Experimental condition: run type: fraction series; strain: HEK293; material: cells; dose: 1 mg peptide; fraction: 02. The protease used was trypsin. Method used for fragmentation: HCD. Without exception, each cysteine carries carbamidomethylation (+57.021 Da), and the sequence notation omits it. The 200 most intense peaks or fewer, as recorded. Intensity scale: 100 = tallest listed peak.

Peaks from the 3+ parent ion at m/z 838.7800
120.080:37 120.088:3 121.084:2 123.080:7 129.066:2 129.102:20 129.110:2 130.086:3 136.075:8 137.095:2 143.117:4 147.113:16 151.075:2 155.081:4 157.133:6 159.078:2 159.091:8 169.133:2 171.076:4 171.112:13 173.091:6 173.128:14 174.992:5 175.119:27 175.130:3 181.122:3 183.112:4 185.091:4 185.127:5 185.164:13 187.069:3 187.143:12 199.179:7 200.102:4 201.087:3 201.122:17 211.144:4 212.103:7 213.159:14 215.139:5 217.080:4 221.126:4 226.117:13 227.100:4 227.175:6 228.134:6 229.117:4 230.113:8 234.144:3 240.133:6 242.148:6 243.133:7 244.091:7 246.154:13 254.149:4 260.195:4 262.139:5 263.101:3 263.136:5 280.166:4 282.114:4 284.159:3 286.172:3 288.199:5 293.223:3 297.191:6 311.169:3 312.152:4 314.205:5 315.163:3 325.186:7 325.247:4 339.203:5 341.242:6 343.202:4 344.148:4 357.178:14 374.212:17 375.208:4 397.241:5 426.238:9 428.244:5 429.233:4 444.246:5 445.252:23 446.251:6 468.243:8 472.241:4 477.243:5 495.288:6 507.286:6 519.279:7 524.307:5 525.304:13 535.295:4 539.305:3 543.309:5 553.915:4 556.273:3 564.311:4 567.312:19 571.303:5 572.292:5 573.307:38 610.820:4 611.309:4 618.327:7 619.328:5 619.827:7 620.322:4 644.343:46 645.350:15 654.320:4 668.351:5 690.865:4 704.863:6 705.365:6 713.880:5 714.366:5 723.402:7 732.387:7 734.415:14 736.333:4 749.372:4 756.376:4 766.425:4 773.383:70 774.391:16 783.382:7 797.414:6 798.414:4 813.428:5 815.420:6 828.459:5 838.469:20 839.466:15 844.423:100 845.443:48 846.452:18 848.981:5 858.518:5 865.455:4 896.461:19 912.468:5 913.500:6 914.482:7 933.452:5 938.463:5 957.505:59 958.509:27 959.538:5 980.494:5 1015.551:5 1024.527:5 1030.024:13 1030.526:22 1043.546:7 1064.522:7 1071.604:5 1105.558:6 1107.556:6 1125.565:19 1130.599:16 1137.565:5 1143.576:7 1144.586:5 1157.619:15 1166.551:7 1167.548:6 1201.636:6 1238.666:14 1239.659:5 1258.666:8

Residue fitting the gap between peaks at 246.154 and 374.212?
They sit 128.058 apart, and that matches glutamine (Q) (residue mass 128.059).

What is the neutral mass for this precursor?
Neutral mass = 3 × (m/z − 1.00728) = 2513.318 Da.

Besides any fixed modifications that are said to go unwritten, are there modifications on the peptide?
Yes, namely deamidation on Q19.

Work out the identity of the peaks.
b2 129.07
int LG-CO 143.12
int AT-H2O 155.08
int LA-CO 157.13
int LG 171.11
int AT 173.09
int TV-CO 173.13
y1 175.12
int TV-H2O 183.11
int LA 185.13
int TL-CO 187.14
int LL-CO 199.18
int AQ 200.10
int AQ(+0.98) 201.09
int TV 201.12
b3-H2O 212.10
int TL 215.14
int LL 227.18
int VE 229.12
b3 230.11
int LGA 242.15
int EL 243.13
y2 246.15
int ATL 286.17
int LTV 314.21
b4-H2O 325.19
y3 374.21
b5-H2O 426.24
b5 444.25
y4 445.25
y4 isotope 446.25
b6-H2O 525.30
b6 543.31
y5-NH3 556.27
y5 573.31
y6 644.34
y6 isotope 645.35
y7 773.38
y7 isotope 774.39
b8-H2O 783.38
y8 844.42
b9-H2O 896.46
b9 914.48
y9 957.51
y9 isotope 958.51
b11-H2O 1024.53
b12-H2O 1125.57
b12 1143.58
b12 isotope 1144.59
y11 1157.62
b13-H2O 1238.67
b13-H2O isotope 1239.66
y12 1258.67

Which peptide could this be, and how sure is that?
AGTLTVEELGATLTSLLAQ(+0.98)AQAQAR (confident, 99%)

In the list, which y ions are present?
y1, y2, y3, y4, y5, y6, y7, y8, y9, y11 and y12.